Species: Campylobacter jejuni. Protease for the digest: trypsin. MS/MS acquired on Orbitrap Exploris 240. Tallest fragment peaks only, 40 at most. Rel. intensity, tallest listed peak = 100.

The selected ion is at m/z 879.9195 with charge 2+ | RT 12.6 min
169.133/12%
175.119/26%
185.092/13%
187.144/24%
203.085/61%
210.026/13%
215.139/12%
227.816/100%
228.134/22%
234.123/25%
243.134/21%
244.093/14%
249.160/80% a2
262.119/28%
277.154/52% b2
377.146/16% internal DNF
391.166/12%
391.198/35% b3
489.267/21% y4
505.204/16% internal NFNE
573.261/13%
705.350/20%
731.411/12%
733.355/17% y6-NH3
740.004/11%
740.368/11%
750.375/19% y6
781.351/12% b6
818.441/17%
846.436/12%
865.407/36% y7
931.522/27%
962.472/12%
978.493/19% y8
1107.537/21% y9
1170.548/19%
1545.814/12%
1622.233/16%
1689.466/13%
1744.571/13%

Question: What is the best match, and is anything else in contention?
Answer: YLNFNEIDNFKLDN
Assignment confidence: high

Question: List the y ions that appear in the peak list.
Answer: y4, y6, y7, y8 and y9.

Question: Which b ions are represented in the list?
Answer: b2, b3 and b6.

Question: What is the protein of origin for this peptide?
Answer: Aconitate hydratase B (F2N06_04980, A0A698FLH0), residues 835 to 848; it is shared, with other genes numbering 2.

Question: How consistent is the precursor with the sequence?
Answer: The calculated m/z is 879.9203, so the error is -0.9 ppm.